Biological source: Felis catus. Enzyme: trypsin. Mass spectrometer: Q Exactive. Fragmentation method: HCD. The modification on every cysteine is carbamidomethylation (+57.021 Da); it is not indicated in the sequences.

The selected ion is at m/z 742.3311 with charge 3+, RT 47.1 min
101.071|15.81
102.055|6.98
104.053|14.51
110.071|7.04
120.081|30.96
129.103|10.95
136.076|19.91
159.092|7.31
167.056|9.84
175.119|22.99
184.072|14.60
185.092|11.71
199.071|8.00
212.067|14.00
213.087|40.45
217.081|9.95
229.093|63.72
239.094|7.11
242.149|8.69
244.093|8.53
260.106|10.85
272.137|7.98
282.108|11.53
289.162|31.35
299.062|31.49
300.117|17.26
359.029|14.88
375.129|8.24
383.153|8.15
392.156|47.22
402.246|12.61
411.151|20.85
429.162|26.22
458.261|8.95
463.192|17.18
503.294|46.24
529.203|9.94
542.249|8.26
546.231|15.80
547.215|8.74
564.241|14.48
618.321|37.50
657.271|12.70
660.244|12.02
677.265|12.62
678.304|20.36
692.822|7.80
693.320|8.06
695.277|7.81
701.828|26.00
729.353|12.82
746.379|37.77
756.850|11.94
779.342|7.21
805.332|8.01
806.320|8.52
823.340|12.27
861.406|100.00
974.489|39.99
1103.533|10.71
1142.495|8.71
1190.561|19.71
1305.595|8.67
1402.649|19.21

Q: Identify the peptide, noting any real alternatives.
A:
- NNYATMQPDSEIDQDTINR	99%

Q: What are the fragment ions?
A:
101.071: immonium Q
102.055: immonium E
104.053: immonium M
136.076: immonium Y
175.119: y1
185.092: PD-CO internal
199.071: SE-H2O internal
212.067: b2-NH3
213.087: PD internal
217.081: SE internal
229.093: b2
244.093: DQ internal
260.106: MQ internal
272.137: y2-NH3
282.108: PDS-H2O internal
289.162: y2
300.117: PDS internal
375.129: b3-NH3
392.156: b3
402.246: y3
429.162: PDSE internal
463.192: b4
503.294: y4
542.249: PDSEI internal
546.231: b5-H2O
547.215: b5-NH3
564.241: b5
618.321: y5
657.271: PDSEID internal
677.265: b6-H2O
692.822: y12-H2O^2+
693.320: y12-H2O^2+ 13C
695.277: b6
701.828: y12^2+
729.353: y6-NH3
746.379: y6
756.850: y13-H2O^2+
805.332: b7-H2O
806.320: b7-NH3
823.340: b7
861.406: y7
974.489: y8
1103.533: y9
1190.561: y10
1305.595: y11
1402.649: y12

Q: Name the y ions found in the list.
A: y1, y2, y3, y4, y5, y6, y7, y8, y9, y10, y11 and y12.

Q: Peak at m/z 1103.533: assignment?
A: The ion observed at m/z 1103.533 is y9. It represents the last 9 residues (EIDQDTINR), charge 1+.